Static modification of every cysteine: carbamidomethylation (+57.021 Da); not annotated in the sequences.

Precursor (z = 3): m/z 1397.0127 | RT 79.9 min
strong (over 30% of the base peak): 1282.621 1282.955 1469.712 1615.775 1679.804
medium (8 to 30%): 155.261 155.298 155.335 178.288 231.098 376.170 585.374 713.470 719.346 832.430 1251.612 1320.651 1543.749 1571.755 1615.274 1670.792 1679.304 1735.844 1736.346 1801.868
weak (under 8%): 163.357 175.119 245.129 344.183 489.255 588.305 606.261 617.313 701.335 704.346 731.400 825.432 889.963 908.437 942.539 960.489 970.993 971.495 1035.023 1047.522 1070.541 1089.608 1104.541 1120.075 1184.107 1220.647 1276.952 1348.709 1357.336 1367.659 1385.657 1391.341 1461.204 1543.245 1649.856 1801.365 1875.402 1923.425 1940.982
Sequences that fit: {"TEIPFMLQSGFPSEEEQVAQYQGMLQMFNDKPVTLR": 0.99}
Calculated mass: 4188.0006 Da
Precursor mass error: +3.7 ppm
Share of listed intensity explained: 84%
Protein's organism: Escherichia coli
Neutral mass: 4188.016 Da
Order not shown by the fragments: T1-E2, P4-F5, P12-E16, Y21-Q22, G23-M24, N29-D30, P32-L35
Explained peaks: 175.119: y1, 231.098: b2, 245.129: PF internal, 344.183: b3, 376.170: PFM internal, 489.255: IPFM internal, 585.374: y5, 588.305: b5, 617.313: PFMLQ internal, 701.335: b6-18, 704.346: PFMLQS internal, 713.470: y6, 719.346: b6, 731.400: y12^2, 825.432: y14^2, 832.430: b7, 942.539: y8, 960.489: b8, 970.993: y16^2, 971.495: y16^2+i, 1035.023: y17^2, 1047.522: b9, 1070.541: y18^2, 1089.608: y9, 1104.541: b10, 1120.075: y19^2, 1184.107: y20^2, 1220.647: y10, 1251.612: b11, 1282.621: y33^3, 1282.955: y33^3+i, 1348.709: y11, 1391.341: prec-17^3, 1461.204: y25-17^2, 1469.712: y25^2, 1543.245: y26^2, 1543.749: y26^2+i, 1571.755: y27^2, 1615.274: y28^2, 1615.775: y28^2+i, 1649.856: y14, 1670.792: y29-17^2, 1679.304: y29^2, 1679.804: y29^2+i, 1735.844: y30^2, 1736.346: y30^2+i, 1801.365: y31^2, 1801.868: y31^2+i, 1923.425: y33^2, 1940.982: y16

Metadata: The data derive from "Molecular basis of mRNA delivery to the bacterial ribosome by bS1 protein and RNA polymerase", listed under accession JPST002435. This sample is of Escherichia coli origin. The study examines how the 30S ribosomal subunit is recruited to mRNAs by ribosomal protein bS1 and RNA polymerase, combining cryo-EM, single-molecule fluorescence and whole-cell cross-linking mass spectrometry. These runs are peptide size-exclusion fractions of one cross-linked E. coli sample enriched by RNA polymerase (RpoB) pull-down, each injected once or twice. Experimental condition: fraction: peptide SEC fraction 5. Digestion enzyme: trypsin. Instrument: Orbitrap Fusion Lumos; fragmentation: HCD.